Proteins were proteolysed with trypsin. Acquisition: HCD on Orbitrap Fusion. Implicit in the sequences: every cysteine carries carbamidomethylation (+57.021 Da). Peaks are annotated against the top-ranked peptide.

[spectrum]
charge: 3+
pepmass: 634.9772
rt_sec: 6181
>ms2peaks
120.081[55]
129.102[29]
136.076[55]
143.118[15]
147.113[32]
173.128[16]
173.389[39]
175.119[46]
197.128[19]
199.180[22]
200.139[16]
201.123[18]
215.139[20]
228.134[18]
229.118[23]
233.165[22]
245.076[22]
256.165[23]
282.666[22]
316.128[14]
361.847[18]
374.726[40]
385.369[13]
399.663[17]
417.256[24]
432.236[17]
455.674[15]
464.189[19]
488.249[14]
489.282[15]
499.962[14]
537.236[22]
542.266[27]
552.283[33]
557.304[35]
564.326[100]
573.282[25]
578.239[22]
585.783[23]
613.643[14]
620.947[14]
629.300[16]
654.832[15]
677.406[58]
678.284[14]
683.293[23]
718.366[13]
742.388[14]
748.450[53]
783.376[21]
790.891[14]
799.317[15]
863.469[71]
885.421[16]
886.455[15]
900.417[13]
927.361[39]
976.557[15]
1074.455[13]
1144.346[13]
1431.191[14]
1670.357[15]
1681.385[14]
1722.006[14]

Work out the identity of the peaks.
y(1) = 175.119; y(3) = 417.256; y(4) = 564.326; y(4)(2+) = 282.666; y(5) = 677.406; y(6) = 748.450; y(6)(2+) = 374.726; y(7) = 863.469; y(7)(2+) = 432.236; y(8) = 976.557; y(13)(2+) = 790.891; y(14)(3+) = 573.282; b(6) = 683.293; b(7)(2+) = 399.663; b(8) = 927.361; b(8)(2+) = 464.189; b(10)(2+) = 578.239; b(8)-NH3(2+) = 455.674; parent-CH4SO(3+) = 613.643; parent-NH3(3+) = 629.300; int. LD-CO = 201.123; int. LD = 229.118; int. DE = 245.076; immonium F = 120.081

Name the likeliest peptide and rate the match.
1. NAHM(+15.99)NVDELDALFNKR, confident